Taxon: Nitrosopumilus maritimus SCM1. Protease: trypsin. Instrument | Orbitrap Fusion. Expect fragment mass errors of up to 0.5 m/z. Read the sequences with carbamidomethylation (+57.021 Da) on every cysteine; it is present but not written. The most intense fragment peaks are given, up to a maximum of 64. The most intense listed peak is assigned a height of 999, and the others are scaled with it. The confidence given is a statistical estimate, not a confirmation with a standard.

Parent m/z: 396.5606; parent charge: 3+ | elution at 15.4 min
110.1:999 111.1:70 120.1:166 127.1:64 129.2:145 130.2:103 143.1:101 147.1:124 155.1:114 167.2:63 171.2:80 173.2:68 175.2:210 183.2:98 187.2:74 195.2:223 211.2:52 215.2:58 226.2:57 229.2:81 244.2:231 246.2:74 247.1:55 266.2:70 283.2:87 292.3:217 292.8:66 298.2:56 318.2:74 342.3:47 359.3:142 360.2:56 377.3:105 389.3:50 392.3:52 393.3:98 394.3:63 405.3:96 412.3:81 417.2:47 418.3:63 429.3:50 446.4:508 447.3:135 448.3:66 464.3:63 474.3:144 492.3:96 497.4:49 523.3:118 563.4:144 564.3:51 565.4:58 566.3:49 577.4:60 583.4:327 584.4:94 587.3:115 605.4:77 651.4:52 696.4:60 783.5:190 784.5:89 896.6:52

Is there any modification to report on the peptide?
No, nothing to report.

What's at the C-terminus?
Arginine, symbol R.

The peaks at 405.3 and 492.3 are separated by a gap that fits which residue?
The spacing of 87.0 matches serine (S), whose residue mass is 87.0.

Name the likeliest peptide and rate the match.
HGPISIHSLAR, probability 99%

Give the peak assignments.
Imm-H (110.1) | y4 (446.4) | y5 (583.4) | b2 (195.2) | b3 or y5++ (292.3) | y1 (175.2) | y7 (783.5) | b5-H2O (474.3) | y3 (359.3) | y4 isotope (447.3) | b6-H2O (587.3) | a4 (377.3) | b5 (492.3) | b4 (405.3) | y5 isotope (584.4) | y7 isotope (784.5) | y5-H2O++ (283.2) | y2-NH3 (229.2) | b6 (605.4) | y2 (246.2) | a2 (167.2) | y6 (696.4) | y5-H2O (565.4) | y7++ (392.3) | y8 (896.6) | y4-NH3 (429.3) | y9++ (497.4) | y3-NH3 (342.3)

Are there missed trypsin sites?
Missed cleavages: none.